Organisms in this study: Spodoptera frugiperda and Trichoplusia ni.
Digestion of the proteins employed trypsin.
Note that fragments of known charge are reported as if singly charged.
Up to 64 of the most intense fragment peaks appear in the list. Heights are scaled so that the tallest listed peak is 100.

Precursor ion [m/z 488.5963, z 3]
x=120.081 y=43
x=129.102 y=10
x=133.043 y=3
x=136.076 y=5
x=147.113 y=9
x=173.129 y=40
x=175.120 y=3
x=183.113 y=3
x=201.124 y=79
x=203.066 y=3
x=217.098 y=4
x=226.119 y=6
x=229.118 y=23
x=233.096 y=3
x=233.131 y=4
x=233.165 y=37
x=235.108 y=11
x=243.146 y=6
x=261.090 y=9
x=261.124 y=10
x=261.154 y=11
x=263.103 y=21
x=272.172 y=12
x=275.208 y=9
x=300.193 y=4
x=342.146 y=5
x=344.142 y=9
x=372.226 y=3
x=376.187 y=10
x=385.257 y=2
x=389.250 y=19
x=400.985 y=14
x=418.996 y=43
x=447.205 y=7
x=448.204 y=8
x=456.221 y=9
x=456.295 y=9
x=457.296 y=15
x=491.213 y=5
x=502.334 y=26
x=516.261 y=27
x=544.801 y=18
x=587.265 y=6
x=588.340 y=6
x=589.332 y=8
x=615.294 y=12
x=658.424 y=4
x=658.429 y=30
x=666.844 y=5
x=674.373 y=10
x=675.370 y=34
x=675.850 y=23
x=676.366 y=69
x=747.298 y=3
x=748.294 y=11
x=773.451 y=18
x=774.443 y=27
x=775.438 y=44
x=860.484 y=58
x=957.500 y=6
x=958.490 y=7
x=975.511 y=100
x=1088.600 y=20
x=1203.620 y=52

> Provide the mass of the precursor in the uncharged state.
The neutral mass is 1462.767 Da, from (m/z − 1.00728) × 3.

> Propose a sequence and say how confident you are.
IFDLDSDGVLNKK (0.99)

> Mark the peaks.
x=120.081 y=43 Imm-F
x=129.102 y=10 y1-H2O
x=133.043 y=3 none
x=136.076 y=5 none
x=147.113 y=9 y1
x=173.129 y=40 none
x=175.120 y=3 none
x=183.113 y=3 none
x=201.124 y=79 int DL-CO
x=203.066 y=3 int DS
x=217.098 y=4 none
x=226.119 y=6 none
x=229.118 y=23 int DL
x=233.096 y=3 none
x=233.131 y=4 none
x=233.165 y=37 a2
x=235.108 y=11 int FD-CO
x=243.146 y=6 b2-H2O
x=261.090 y=9 none
x=261.124 y=10 none
x=261.154 y=11 none
x=263.103 y=21 int FD
x=272.172 y=12 none
x=275.208 y=9 y2
x=300.193 y=4 none
x=342.146 y=5 none
x=344.142 y=9 int DLD
x=372.226 y=3 y3-NH3
x=376.187 y=10 b3
x=385.257 y=2 none
x=389.250 y=19 y3
x=400.985 y=14 none
x=418.996 y=43 none
x=447.205 y=7 none
x=448.204 y=8 none
x=456.221 y=9 none
x=456.295 y=9 none
x=457.296 y=15 none
x=491.213 y=5 int FDLD
x=502.334 y=26 y4
x=516.261 y=27 none
x=544.801 y=18 y10²⁺
x=587.265 y=6 none
x=588.340 y=6 none
x=589.332 y=8 none
x=615.294 y=12 none
x=658.424 y=4 y6
x=658.429 y=30 none
x=666.844 y=5 y12-H2O²⁺
x=674.373 y=10 none
x=675.370 y=34 none
x=675.850 y=23 y12²⁺
x=676.366 y=69 none
x=747.298 y=3 none
x=748.294 y=11 none
x=773.451 y=18 y7
x=774.443 y=27 none
x=775.438 y=44 none
x=860.484 y=58 y8
x=957.500 y=6 y9-H2O
x=958.490 y=7 y9-NH3
x=975.511 y=100 y9
x=1088.600 y=20 y10
x=1203.620 y=52 y11

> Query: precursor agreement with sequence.
A theoretical m/z of 488.5962 puts the error at +0.2 ppm.

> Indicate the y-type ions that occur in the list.
y1, y2, y3, y4, y6, y7, y8, y9, y10, y11 and y12.

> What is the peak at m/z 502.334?
m/z 502.334 is due to y4, that is, the last 4 residues (LNKK), charge 1+.

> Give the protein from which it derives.
ubiquitinyl hydrolase 1 (LOC118274484, A0A9R0DTM8, Spodoptera frugiperda), residues 284 to 296 (not unique: other genes encoding it, 2).